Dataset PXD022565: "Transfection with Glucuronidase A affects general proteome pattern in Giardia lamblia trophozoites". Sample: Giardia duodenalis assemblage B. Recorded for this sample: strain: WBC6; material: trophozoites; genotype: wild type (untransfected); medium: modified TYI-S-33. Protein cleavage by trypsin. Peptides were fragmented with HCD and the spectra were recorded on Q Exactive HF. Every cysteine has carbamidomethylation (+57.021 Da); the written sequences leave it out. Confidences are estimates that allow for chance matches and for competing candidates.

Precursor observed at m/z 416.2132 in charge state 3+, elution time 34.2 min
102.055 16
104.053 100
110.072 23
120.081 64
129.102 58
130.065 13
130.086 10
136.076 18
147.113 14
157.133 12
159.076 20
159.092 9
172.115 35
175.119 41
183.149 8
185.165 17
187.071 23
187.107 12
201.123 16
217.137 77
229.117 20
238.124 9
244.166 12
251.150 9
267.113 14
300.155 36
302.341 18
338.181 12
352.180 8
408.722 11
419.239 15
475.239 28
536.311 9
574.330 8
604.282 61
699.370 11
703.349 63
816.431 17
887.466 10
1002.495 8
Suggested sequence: MLDALVEHYR, probability 99%
Modified residues: none
Molecular formula: C55H87N15O16S
Calculated monoisotopic mass: 1245.6176 Da
Backbone bonds with an ion: 8 of 9
Residues whose order the peaks leave open: M1-L2
Assigned peaks: y1 175.119, y2 338.181, y3 475.239, y3(2+) 238.124, y4 604.282, y5 703.349, y5(2+) 352.180, y6 816.431, y6(2+) 408.722, y7 887.466, y8 1002.495, a2 217.137, DA-CO internal 159.076, DA internal 187.071, LD-CO internal 201.123, LD internal 229.117, LDA internal 300.155, immonium E 102.055, immonium M 104.053, immonium H 110.072, immonium Y 136.076